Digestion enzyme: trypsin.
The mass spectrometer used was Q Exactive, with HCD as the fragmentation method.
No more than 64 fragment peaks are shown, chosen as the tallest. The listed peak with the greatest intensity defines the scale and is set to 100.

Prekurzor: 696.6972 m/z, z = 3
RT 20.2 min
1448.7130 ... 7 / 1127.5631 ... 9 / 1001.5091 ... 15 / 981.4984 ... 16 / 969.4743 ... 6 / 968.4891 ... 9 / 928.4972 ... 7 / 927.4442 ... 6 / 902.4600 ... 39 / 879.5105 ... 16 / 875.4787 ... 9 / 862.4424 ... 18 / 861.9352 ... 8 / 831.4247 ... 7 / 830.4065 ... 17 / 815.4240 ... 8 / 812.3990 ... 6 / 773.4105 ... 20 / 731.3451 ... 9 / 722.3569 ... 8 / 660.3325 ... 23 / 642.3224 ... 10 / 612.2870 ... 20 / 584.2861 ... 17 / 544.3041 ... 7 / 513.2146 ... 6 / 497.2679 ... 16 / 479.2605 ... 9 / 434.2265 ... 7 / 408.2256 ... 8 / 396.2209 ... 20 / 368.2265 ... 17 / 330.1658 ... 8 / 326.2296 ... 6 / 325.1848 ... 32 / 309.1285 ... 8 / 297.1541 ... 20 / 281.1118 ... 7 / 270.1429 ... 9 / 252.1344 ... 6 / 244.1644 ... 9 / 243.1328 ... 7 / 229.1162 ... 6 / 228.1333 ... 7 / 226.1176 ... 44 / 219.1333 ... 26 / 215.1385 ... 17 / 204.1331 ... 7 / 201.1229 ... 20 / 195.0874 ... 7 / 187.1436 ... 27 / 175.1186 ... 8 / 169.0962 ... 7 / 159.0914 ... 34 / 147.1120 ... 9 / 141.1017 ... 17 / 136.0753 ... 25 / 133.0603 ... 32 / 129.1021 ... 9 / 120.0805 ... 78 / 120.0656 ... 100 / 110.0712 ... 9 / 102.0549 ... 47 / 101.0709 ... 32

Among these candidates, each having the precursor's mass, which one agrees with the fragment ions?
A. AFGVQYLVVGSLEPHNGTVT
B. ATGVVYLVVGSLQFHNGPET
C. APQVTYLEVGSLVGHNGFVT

The peptide is APQVTYLEVGSLVGHNGFVT (C). Match counts for b and y ions: 2 for A, 1 for B and 12 for C.

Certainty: firm
Ion assignments: 120.0656 y1, 219.1333 y2, 731.3451 y7, 830.4065 y8, 169.0962 b2, 297.1541 b3, 396.2209 b4, 497.2679 b5, 660.3325 b6, 773.4105 b7, 902.4600 b8, 1001.5091 b9, 861.9352 b17^2, 102.0549 y1-H2O, 201.1229 y2-H2O, 812.3990 y8-H2O, 479.2605 b5-H2O, 642.3224 b6-H2O, 1127.5631 b11-H2O, 141.1017 a2, 368.2265 a4, 195.0874 int(GH), 215.1385 int(LE-CO), 226.1176 int(PQ), 228.1333 int(QV), 229.1162 int(EV), 243.1328 int(LE), 309.1285 int(GHN), 325.1848 int(PQV), 101.0709 Q immonium, 110.0712 H immonium, 120.0805 F immonium, 136.0753 Y immonium